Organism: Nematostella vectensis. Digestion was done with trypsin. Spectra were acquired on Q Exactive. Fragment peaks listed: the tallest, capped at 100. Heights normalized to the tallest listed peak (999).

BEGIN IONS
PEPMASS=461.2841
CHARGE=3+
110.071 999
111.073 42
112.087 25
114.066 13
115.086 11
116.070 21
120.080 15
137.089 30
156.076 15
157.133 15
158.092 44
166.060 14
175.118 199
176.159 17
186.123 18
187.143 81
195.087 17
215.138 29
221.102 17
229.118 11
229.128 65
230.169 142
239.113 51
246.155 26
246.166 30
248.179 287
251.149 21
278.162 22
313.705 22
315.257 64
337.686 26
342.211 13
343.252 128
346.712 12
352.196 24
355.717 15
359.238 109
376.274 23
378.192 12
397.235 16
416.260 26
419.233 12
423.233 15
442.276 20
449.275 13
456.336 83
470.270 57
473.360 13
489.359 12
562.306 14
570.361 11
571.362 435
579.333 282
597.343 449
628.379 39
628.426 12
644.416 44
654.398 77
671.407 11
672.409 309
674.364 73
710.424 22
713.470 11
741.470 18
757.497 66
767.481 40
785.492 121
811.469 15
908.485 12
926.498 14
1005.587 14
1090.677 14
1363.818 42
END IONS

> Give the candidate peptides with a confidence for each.
[TMT6plex]-ILDTLHTLAR
Match probability: 99%
Other candidates: n/a

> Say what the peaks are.
110.071 -> H immonium, 111.073 -> H immonium 13C, 112.087 -> R-NH3 immonium, 158.092 -> y1-NH3, 175.118 -> y1, 187.143 -> internal TL-CO, 215.138 -> internal TL, 221.102 -> internal HT-H2O, 229.118 -> internal LD, 229.128 -> y2-NH3, 230.169 -> intact tag, 239.113 -> internal HT, 246.155 -> y2, 251.149 -> internal LH, 315.257 -> a1, 342.211 -> y3-NH3, 343.252 -> b1, 346.712 -> y6-H2O++, 352.196 -> internal TLH, 355.717 -> y6++, 359.238 -> y3, 397.235 -> y7-H2O++, 423.233 -> internal HTLA, 442.276 -> y4-H2O, 456.336 -> b2, 571.362 -> b3, 579.333 -> y5-H2O, 597.343 -> y5, 644.416 -> a4, 654.398 -> b4-H2O, 672.409 -> b4, 710.424 -> y6, 757.497 -> a5, 767.481 -> b5-H2O, 785.492 -> b5, 811.469 -> y7, 908.485 -> y8-H2O, 926.498 -> y8, 1005.587 -> b7-H2O

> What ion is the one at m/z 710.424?
m/z 710.424 is identified as y6, representing the last 6 residues (LHTLAR), charge 1+.